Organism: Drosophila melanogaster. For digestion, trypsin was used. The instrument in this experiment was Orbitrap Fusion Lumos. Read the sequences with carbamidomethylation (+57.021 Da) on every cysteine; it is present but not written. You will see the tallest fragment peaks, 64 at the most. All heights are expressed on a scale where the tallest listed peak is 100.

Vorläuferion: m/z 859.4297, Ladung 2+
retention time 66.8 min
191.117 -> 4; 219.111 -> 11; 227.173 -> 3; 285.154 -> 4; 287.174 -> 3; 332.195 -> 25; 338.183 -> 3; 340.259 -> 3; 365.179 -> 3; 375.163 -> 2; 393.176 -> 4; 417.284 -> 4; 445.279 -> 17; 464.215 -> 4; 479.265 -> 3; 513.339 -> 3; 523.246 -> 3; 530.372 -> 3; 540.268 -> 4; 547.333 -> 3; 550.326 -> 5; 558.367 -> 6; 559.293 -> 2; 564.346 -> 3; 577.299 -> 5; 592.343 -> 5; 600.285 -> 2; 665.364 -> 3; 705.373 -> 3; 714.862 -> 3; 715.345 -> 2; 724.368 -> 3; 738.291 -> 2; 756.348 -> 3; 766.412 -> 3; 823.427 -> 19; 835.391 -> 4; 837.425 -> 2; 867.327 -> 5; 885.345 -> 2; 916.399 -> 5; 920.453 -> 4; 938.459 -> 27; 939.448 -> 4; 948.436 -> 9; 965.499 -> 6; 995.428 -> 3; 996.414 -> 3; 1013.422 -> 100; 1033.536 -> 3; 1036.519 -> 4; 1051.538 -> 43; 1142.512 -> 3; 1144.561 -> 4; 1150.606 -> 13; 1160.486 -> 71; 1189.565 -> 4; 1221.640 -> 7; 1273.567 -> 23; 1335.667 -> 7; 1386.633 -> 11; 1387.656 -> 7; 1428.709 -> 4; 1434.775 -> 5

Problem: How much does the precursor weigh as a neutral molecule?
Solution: Multiplying (m/z − 1.00728) by 2 gives a neutral mass of 1716.845 Da.

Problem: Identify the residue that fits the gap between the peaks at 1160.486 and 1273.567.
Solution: Spacing 113.081 -> leucine or isoleucine (L/I), residue mass 113.084.

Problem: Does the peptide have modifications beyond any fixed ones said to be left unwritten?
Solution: No, nothing to report.

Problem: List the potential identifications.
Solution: AFILLFPCSETYEK [0.99]

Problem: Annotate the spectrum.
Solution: 191.117 -> a2, 219.111 -> b2, 227.173 -> int IL, 332.195 -> b3, 340.259 -> int ILL, 417.284 -> a4, 445.279 -> b4, 540.268 -> y4, 558.367 -> b5, 1013.422 -> y8, 1160.486 -> y9, 1273.567 -> y10
Probably mixed in: ASAYALQDQPVVNAVIDGTDIVYR (3+), giving 338.183 -> y2, 393.176 -> b4, 464.215 -> b5, 577.299 -> b6, 766.412 -> y6, 823.427 -> y7, 938.459 -> y8, 948.436 -> b9, 1051.538 -> y9, 1144.561 -> b11, 1150.606 -> y10, 1221.640 -> y11, 1428.709 -> b14